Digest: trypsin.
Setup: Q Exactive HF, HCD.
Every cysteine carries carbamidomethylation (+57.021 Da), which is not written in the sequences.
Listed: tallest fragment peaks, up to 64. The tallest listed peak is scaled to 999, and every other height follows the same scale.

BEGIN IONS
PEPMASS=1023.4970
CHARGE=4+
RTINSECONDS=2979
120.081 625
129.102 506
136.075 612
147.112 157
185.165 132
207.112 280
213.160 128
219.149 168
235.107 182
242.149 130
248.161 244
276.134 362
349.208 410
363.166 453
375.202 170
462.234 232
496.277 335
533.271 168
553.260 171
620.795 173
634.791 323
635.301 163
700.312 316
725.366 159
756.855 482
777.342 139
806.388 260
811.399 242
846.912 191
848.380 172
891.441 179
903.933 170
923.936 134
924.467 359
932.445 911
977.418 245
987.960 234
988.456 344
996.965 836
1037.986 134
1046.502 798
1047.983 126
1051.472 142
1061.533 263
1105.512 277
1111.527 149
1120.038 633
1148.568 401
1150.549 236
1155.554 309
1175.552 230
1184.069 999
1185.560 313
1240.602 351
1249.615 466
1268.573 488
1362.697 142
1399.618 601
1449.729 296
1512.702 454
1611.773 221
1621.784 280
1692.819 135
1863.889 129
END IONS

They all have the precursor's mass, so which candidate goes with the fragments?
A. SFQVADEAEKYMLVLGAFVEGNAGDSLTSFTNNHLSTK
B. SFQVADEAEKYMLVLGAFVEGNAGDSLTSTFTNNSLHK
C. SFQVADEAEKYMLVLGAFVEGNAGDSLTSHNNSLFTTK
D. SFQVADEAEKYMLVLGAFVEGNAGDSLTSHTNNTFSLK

SFQVADEAEKYMLVLGAFVEGNAGDSLTSHNNSLFTTK, labeled C. How many b and y ions match? 39 for A, 38 for B, 42 for C and 39 for D.

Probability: 99%
Ions assigned: [(147.112, "y1"), (248.161, "y2"), (349.208, "y3"), (496.277, "y4"), (924.467, "y8"), (1061.533, "y9"), (1148.568, "y10"), (1249.615, "y11"), (1362.697, "y12"), (1449.729, "y13"), (725.366, "y13++"), (1621.784, "y15"), (811.399, "y15++"), (1692.819, "y16"), (846.912, "y16++"), (903.933, "y17++"), (1863.889, "y18"), (932.445, "y18++"), (996.965, "y19++"), (1046.502, "y20++"), (1120.038, "y21++"), (1155.554, "y22++"), (1184.069, "y23++"), (1240.602, "y24++"), (235.107, "b2"), (363.166, "b3"), (462.234, "b4"), (533.271, "b5"), (777.342, "b7"), (848.380, "b8"), (977.418, "b9"), (1105.512, "b10"), (553.260, "b10++"), (1268.573, "b11"), (634.791, "b11++"), (1399.618, "b12"), (700.312, "b12++"), (1512.702, "b13"), (756.855, "b13++"), (1611.773, "b14"), (806.388, "b14++"), (891.441, "b16++"), (129.102, "y1-H2O"), (923.936, "y18-NH3++"), (987.960, "y19-H2O++"), (988.456, "y19-NH3++"), (1037.986, "y20-NH3++"), (1111.527, "y21-NH3++"), (1175.552, "y23-NH3++"), (207.112, "a2"), (185.165, "LV-CO internal"), (213.160, "LV internal"), (242.149, "LGA internal"), (276.134, "FQ internal"), (375.202, "FQV internal"), (120.081, "imm(F)"), (136.075, "imm(Y)")]